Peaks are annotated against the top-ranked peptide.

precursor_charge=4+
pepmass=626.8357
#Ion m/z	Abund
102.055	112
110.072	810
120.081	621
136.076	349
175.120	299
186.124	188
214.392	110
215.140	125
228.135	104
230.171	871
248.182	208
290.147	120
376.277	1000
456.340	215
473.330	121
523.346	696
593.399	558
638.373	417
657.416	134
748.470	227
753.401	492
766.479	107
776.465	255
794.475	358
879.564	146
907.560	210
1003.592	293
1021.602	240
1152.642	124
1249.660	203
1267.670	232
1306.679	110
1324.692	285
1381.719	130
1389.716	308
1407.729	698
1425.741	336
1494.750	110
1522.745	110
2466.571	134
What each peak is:
mz,ion
102.06,a1
110.07,imm(H)
120.08,imm(F)
215.14,a2
228.14,internal IN
230.17,cleaved tag
376.28,y1
523.35,y2
638.37,y3
657.42,b4
753.40,y4
766.48,a5
776.47,b5-H2O
794.48,b5
879.56,a6
907.56,b6
1003.59,b7-H2O
1021.60,b7
1152.64,b8
1249.66,b9-H2O
1267.67,b9
1306.68,b10-H2O
1324.69,b10
1407.73,b11-H2O
1425.74,b11
Candidate peptides: {"EIGK[TMT6plex]HINMDGTINVDDFK[TMT6plex]": 0.99}
PTMs: a TMT 6/10/11-plex tag on K4 and a TMT 6/10/11-plex tag on K18
Molecular formula: C104[13C]8H180N26[15N]2O34S
Theoretical neutral mass: 2503.3147 Da
Precursor error: -0.4 ppm
Explained intensity: 74%
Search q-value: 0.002
Protein match: U5 small nuclear ribonucleoprotein 200 kDa helicase (SNRNP200, O75643)
Species: Homo sapiens
Measured neutral mass: 2503.314 Da
Order not shown by the fragments: E1-K4, I12-V14

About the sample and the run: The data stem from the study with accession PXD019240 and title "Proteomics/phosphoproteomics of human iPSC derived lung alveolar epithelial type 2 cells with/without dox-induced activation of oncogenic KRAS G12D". Derived from Homo sapiens. Proteins were cut into peptides with trypsin. Mass spectrometer used: Q Exactive HF-X. Fragment peaks have been charge-reduced to 1+ wherever their charge could be determined.